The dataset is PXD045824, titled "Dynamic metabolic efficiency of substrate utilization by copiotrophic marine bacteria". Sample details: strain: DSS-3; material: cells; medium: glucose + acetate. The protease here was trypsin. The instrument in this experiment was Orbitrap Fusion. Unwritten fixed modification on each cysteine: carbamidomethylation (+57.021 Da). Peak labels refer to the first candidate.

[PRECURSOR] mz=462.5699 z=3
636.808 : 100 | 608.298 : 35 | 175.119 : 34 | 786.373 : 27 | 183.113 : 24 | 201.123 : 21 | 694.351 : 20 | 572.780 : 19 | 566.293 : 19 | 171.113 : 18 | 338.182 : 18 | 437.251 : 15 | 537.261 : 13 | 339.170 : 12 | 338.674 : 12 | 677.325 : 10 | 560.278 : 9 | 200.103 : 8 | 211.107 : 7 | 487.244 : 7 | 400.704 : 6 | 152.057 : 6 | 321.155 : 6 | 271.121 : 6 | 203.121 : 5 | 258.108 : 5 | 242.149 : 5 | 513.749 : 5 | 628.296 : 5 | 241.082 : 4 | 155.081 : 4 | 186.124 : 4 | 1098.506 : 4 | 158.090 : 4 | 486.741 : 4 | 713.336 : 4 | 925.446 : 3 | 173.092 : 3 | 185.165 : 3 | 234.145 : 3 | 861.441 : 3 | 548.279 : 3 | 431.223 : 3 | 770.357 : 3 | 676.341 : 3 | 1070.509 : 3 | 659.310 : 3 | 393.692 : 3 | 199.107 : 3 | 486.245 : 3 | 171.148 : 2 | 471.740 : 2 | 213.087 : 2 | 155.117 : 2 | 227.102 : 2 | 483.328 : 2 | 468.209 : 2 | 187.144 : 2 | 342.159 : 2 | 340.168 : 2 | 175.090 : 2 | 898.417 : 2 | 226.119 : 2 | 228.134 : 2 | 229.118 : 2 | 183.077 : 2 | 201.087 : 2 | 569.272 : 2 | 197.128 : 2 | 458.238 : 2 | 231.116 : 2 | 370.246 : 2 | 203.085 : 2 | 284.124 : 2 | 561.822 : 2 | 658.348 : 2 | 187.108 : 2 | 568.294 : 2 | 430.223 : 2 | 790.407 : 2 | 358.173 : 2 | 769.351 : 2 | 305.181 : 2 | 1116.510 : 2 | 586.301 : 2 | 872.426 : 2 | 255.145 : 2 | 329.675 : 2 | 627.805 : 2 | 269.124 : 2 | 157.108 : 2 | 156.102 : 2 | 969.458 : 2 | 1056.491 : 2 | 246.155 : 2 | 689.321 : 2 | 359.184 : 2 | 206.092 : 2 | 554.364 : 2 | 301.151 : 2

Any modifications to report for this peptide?
No reportable modification.

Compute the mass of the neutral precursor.
Multiplying (m/z − 1.00728) by 3 gives a neutral mass of 1384.688 Da.

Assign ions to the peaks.
175.119: y1; 560.278: y5; 689.321: y6; 786.373: y7; 393.692: y7++; 471.740: y8++; 537.261: y9++; 572.780: y10++; 608.298: y11++; 636.808: y12++; 171.113: b2; 242.149: b3; 157.108: y1-H2O; 158.090: y1-NH3; 358.173: y3-NH3; 769.351: y7-NH3; 925.446: y8-NH3; 1056.491: y9-NH3; 627.805: y12-H2O++; 628.296: y12-NH3++; 173.092: int AE-CO; 175.090: int AM-CO; 183.077: int AE-H2O; 199.107: int PE-CO; 200.103: int QA; 201.087: int AE; 203.085: int AM; 227.102: int PE; 284.124: int PEG; 359.184: int AMR; 430.223: int AAMR

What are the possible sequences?
LGAAMRPEGQAER, probability 99%

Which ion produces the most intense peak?
m/z 636.808, ion y12++, the last 12 residues (GAAMRPEGQAER), charge 2+.

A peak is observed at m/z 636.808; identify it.
Peak m/z 636.808 -> y12++: the last 12 residues (GAAMRPEGQAER), charge 2+.

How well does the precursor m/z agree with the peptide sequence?
The theoretical m/z is 462.5700, which gives an error of -0.2 ppm.